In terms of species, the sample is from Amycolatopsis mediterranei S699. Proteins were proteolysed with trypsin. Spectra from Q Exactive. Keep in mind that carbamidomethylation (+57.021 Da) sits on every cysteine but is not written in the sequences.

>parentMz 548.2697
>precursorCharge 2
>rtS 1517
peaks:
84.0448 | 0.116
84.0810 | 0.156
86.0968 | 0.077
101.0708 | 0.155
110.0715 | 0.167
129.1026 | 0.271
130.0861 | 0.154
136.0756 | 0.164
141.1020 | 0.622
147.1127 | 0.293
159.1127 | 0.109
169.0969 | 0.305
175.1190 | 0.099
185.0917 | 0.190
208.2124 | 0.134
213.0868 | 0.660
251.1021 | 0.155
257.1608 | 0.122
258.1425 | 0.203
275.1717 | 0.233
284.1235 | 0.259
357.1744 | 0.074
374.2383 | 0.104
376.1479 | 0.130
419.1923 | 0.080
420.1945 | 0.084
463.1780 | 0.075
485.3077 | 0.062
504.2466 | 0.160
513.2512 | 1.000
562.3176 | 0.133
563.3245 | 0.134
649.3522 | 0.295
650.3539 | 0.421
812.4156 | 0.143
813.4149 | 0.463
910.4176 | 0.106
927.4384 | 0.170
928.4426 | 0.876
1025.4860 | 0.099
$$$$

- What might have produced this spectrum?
  1. APDYSSTVQK: near certain, 99%

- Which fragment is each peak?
  84.0448	immonium Q-NH3
84.0810	immonium K-NH3
101.0708	immonium Q
129.1026	y1-H2O
130.0861	y1-NH3
136.0756	immonium Y
141.1020	a2
147.1127	y1
169.0969	b2
257.1608	y2-H2O
258.1425	y2-NH3
275.1717	y2
284.1235	b3
374.2383	y3
376.1479	internal PDY
463.1780	internal PDYS
562.3176	y5
649.3522	y6
812.4156	y7
910.4176	y8-NH3
927.4384	y8